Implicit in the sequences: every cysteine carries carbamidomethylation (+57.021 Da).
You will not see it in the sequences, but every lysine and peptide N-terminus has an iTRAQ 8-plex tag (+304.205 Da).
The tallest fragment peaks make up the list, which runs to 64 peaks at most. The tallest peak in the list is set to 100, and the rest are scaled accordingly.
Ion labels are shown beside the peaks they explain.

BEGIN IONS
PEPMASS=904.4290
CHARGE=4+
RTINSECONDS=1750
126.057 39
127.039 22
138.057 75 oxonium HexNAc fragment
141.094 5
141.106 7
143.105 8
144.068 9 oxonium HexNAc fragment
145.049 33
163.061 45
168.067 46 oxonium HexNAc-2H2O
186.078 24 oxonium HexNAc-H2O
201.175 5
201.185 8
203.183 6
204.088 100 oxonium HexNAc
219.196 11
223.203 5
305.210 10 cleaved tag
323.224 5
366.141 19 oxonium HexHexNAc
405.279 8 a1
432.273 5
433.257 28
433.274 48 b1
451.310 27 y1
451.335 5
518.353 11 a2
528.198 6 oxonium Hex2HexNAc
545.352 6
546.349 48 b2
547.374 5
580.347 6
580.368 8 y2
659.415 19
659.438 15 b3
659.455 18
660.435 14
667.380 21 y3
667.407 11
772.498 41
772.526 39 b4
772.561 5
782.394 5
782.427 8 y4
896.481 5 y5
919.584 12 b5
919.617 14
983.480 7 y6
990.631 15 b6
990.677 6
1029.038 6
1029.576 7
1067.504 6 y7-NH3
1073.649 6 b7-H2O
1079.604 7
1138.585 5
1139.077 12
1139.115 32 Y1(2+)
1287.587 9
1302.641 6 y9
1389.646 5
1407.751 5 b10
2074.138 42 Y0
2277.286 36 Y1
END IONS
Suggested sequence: QILLFATSN(+1540.53)DSEK - 0.90
Modifications: an N-glycan of composition HexNAc2Hex7 on N9
Formula: C136[13C]14H248N24[15N]2O74
Precursor error: +0.5 ppm
Intensity explained: 61%
Measured neutral mass: 3613.687 Da
Order not fixed by the main ion series: none

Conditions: Source species: Arachis hypogaea. Sample conditions: run type: fraction series; material: shell; extract: high-pH reversed-phase peptide fraction; itraq channels: mixed treatment conditions. Proteolytic enzyme: trypsin. Source instrument: TripleTOF 5600.